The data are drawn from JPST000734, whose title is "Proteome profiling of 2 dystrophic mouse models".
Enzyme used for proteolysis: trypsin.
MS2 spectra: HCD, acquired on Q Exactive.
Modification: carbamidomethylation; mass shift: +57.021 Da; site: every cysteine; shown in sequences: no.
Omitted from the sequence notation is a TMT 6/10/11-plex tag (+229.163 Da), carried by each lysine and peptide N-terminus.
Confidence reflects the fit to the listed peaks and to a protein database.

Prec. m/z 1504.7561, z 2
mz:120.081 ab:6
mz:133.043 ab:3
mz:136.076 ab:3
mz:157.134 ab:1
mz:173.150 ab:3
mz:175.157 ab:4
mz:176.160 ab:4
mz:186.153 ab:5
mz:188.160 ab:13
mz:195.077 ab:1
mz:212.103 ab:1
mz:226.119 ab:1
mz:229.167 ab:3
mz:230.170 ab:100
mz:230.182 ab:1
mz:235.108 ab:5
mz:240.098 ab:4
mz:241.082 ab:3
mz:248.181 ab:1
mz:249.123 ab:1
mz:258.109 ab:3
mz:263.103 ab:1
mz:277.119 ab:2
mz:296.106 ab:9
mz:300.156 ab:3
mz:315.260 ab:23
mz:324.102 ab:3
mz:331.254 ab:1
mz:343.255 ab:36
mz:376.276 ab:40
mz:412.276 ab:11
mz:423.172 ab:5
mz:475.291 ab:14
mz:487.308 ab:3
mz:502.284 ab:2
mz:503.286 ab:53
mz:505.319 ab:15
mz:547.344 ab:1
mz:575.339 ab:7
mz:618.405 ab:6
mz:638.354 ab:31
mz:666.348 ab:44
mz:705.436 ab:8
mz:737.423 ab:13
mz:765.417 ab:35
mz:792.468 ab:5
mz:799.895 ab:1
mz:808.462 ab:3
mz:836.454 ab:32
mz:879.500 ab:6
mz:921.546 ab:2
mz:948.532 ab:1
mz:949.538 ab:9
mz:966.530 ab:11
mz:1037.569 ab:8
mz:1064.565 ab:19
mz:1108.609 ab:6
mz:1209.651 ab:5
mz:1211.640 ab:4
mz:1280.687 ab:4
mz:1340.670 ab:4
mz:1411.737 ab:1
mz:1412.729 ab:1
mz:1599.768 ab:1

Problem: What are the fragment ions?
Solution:
120.081 imm(F)
133.043 imm(C(cam))
136.076 imm(Y)
230.170 whole tag
235.108 internal DF-CO
240.098 internal EQ-H2O
249.123 internal FE-CO
258.109 internal EQ
263.103 internal DF
277.119 internal FE
296.106 internal CY-CO
300.156 internal ALD
315.260 a1+
324.102 internal CY
343.255 b1+
376.276 y1+
423.172 internal CYV
475.291 a2+
487.308 y2-H2O+
503.286 b2+
505.319 y2+
618.405 y3+
638.354 a3+
666.348 b3+
705.436 y4+
737.423 a4+
765.417 b4+
792.468 y5+
808.462 a5+
836.454 b5+
879.500 y6+
921.546 a6+
949.538 b6+
966.530 y7+
1037.569 y8+
1064.565 b7+
1108.609 y9+
1209.651 y10+
1211.640 b8+
1280.687 y11+
1340.670 b9+
1411.737 y12+
1412.729 y12+ iso1

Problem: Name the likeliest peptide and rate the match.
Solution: LCYVALDFEQEMATAASSSSLEK
Probability: 99%

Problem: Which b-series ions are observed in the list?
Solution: b1, b2, b3, b4, b5, b6, b7, b8 and b9.

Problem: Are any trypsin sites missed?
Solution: Zero.

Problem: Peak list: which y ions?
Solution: y1, y2, y3, y4, y5, y6, y7, y8, y9, y10, y11 and y12.